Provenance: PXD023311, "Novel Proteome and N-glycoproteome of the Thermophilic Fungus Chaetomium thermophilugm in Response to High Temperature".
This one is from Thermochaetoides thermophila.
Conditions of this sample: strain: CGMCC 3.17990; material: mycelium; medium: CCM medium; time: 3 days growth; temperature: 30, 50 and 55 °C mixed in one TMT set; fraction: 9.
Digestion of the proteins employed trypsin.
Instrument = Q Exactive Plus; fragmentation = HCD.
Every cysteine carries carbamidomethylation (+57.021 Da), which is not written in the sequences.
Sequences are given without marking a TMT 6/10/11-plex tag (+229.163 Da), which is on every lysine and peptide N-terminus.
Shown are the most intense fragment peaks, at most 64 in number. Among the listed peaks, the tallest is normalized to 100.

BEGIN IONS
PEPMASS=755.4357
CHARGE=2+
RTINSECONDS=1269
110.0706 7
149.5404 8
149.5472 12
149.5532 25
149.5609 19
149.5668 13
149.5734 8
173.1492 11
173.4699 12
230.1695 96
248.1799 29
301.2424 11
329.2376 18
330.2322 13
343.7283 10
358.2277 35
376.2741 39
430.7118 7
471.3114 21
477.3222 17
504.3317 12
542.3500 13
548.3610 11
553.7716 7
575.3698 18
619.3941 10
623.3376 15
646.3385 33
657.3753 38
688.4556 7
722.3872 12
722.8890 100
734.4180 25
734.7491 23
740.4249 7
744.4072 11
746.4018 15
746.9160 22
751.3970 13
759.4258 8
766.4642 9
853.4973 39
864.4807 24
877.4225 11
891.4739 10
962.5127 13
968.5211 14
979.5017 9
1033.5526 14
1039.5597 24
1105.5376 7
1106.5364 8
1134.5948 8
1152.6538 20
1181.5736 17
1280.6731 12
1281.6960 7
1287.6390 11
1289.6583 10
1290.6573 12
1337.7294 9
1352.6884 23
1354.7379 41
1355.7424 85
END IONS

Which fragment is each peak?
{"cleaved tag": 230.1695, "y1": 376.2741, "y6": 853.4973, "b4": 657.3753, "b1": 358.2277, "y8": 1039.5597, "p-NH3^2": 746.9160, "b2": 471.3114, "y9": 1152.6538, "y2": 477.3222, "b8": 1033.5526, "y7": 968.5211, "a1": 330.2322, "b7": 962.5127, "b3": 542.3500, "b5": 744.4072, "y3": 548.3610, "y4": 619.3941, "b6": 891.4739, "y5": 766.4642, "b9": 1134.5948}

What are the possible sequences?
QLADSFAATK - very strong

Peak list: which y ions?
y1, y2, y3, y4, y5, y6, y7, y8 and y9.

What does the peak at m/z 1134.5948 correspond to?
The peak at m/z 1134.5948 is b9: the first 9 residues (QLADSFAAT), charge 1+.

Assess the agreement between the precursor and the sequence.
We calculate m/z 755.4375, so the error is -2.4 ppm.

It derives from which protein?
FAD-binding domain-containing protein (CTHT_0037310, G0S7X3, Chaetomium thermophilum), residues 290 to 299.